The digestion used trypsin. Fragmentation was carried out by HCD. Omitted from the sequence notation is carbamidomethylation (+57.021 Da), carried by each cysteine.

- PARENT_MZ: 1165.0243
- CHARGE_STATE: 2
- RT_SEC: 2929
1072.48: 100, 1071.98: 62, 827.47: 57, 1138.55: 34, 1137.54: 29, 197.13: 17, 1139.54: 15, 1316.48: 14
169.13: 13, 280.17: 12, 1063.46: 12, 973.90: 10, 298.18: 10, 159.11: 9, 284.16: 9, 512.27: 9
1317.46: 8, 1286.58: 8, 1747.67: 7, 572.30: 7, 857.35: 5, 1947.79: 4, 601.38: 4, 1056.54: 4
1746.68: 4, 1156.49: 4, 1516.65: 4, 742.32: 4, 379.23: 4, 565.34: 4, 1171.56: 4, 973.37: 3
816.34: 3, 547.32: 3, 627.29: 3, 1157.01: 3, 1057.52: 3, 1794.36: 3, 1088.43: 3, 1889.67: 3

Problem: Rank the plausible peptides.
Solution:
  SVPVTVDDDDDDNDPENRIAK (99%)

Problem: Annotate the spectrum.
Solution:
y19++ isotope 1072.48
y19++ 1071.98
y7 827.47
internal-PVT-H2O 280.17
y19-NH3++ 1063.46
y17++ 973.90
internal-PVT 298.18
a2 159.11
b3 284.16
internal-PVTVD 512.27
y11 1286.58
y5 601.38
y9 1056.54
y15 1746.68
precursor-NH3++ 1156.49
y13 1516.65
b6-H2O 565.34
y10 1171.56
y14++ 816.34
internal-PVTVDD 627.29

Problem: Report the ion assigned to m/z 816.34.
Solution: The peak at m/z 816.34 comes from y14++, that is, the last 14 residues (DDDDDNDPENRIAK), charge 2+.

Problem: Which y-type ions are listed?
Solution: y5, y7, y9, y10, y11, y13, y14, y15, y17 and y19.

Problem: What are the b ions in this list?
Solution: b3.

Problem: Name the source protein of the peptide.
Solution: Transcriptional regulator ATRX (ATRX, P46100), residues 1253 to 1273.